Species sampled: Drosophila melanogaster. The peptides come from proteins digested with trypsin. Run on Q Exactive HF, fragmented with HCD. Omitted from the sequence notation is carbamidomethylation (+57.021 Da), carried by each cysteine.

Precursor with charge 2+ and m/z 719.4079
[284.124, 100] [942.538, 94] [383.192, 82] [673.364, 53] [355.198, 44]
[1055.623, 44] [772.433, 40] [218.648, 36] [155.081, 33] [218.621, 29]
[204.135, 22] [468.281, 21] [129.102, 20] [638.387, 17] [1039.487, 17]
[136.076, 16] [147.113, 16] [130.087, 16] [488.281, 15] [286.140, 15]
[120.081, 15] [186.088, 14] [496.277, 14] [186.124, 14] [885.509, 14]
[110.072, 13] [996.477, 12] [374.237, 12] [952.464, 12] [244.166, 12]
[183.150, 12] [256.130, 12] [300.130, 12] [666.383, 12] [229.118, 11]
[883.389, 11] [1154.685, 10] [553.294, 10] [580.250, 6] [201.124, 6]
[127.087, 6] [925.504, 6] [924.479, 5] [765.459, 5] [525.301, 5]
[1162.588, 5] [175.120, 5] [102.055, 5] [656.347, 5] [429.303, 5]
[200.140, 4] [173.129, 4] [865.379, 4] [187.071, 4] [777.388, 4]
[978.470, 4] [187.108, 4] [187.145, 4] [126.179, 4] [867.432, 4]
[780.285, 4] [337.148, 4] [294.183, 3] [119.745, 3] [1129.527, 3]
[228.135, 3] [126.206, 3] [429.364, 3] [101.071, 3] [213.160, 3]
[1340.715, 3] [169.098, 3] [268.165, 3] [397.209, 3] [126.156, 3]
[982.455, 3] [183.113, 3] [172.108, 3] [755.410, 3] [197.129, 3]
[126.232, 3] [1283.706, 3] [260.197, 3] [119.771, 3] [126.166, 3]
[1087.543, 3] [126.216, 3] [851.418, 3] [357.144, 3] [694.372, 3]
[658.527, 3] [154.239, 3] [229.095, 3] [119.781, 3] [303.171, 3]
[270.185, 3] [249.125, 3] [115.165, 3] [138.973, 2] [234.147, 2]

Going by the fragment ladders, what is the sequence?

Precursor neutral mass is 1436.801 Da (m/z 719.4079, charge state 2+).

y series, read from the C-terminus, beginning at water plus a proton (19.018):
y1 147.113: +128.095 = K
y2 204.135: +57.022 = G
y4 374.237: +170.102 = tentatively A + V, or G + L/I, order unknown
y5 488.281: +114.044 = N
y7 673.364: +185.083 = tentatively A + N, or G + Q, order unknown
y8 772.433: +99.069 = V
y9 885.509: +113.076 = L/I
y10 942.538: +57.029 = G
y11 1055.623: +113.085 = L/I
y12 1154.685: +99.062 = V
From the last y ion up to MH+: 283.12 = tentatively P + W, order unknown

b series | from N-terminus | start H+ (1.007):
b2 155.081: +154.074 = tentatively G + P, order unknown
b3 284.124: +129.043 = E
b4 383.192: +99.068 = V
b5 496.277: +113.085 = L/I
b6 553.294: +57.017 = G
b7 666.383: +113.089 = L/I
b8 765.459: +99.076 = V

Partial sequence: [154.074]EVLGLV[185.083]N[170.102]GK. Leu and Ile weigh the same, so both are written L.

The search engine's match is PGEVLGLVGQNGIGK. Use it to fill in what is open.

154.074 = PG (calculated 154.074)
185.083 = GQ (calculated 185.080)
170.102 = GI (calculated 170.106)
The whole peptide comes to 1436.799 Da, against 1436.801 measured.

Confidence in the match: near certain
Labelled peaks:
* 101.07 = immonium Q
* 102.06 = immonium E
* 127.09 = a2+
* 129.10 = y1-H2O+
* 130.09 = y1-NH3+
* 147.11 = y1+
* 155.08 = b2+
* 186.09 = internal-GQ
* 186.12 = y2-H2O+
* 187.07 = internal-GE
* 187.11 = y2-NH3+
* 201.12 = internal-EV-CO
* 204.14 = y2+
* 213.16 = internal-VL
* 228.14 = internal-GIG
* 229.12 = internal-EV
* 256.13 = a3+
* 284.12 = b3+
* 286.14 = internal-GEV
* 300.13 = internal-GQN
* 355.20 = a4+
* 374.24 = y4+
* 383.19 = b4+
* 468.28 = a5+
* 488.28 = y5+
* 496.28 = b5+
* 525.30 = a6+
* 553.29 = b6+
* 638.39 = a7+
* 666.38 = b7+
* 673.36 = y7+
* 755.41 = y8-NH3+
* 765.46 = b8+
* 772.43 = y8+
* 885.51 = y9+
* 925.50 = y10-NH3+
* 942.54 = y10+
* 1055.62 = y11+
* 1154.69 = y12+